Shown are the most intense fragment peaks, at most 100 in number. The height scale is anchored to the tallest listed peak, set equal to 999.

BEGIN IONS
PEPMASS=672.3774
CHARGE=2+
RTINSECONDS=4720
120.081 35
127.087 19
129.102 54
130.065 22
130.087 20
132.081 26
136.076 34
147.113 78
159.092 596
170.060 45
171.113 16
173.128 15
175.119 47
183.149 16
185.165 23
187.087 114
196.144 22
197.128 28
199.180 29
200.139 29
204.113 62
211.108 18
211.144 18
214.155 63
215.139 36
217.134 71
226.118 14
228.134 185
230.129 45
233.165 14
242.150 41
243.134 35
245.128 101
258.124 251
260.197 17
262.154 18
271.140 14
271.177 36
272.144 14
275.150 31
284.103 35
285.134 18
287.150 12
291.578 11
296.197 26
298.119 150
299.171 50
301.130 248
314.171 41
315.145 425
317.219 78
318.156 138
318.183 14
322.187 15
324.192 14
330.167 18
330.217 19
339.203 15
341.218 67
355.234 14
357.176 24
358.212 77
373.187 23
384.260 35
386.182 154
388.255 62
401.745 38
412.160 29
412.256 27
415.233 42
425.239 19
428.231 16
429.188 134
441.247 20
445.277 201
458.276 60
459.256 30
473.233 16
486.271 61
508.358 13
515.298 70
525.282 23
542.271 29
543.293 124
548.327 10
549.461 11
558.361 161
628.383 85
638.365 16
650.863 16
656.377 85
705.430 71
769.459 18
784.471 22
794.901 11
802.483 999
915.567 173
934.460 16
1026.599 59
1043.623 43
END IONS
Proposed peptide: (carb)-AWQIPFLGAGIK
Assignment confidence: near certain
Elemental formula: C65H98N16O15
Monoisotopic mass: 1342.7398 Da
From protein: Dedicator of cytokinesis protein 2 (DOCK2, Q92608)
Protein's organism: Homo sapiens
Residues the ladder does not order: A1-W2
Ion assignments:
802.483  y8
159.092  Imm-W
315.145  int(WQ)
301.130  b2
445.277  y5
915.567  y9
558.361  y6
429.188  b3
543.293  int(PFLGAG)
245.128  int(PF)
317.219  y3
147.113  y1
358.212  int(IPF)
705.430  y7
217.134  int(PF-CO)
214.155  int(QI-CO)
388.255  y4
486.271  int(QIPF)
1026.599  y10-NH3
129.102  y1-H2O
299.171  int(LGAG)
1043.623  y10
415.233  int(PFLG)
242.150  int(QI)
401.745  y8^2+
120.081  Imm-F
542.271  b4
412.160  b3-NH3
525.282  int(WQIP)
130.087  y1-NH3
211.144  int(IP)
260.197  y2
183.149  int(IP-CO)
428.231  int(WQI)
171.113  int(LG)
339.203  int(QIP)
318.183  int(FLG)
287.150  int(WQ-CO)

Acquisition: organism=Homo sapiens. The sample: clinical group: histologically normal; time: adult; material: monocytes; extract: basic reversed-phase peptide fractionation; method: basic reversed-phase fractionation, LTQ Orbitrap Elite; fraction: 06. MS/MS fragmentation: HCD.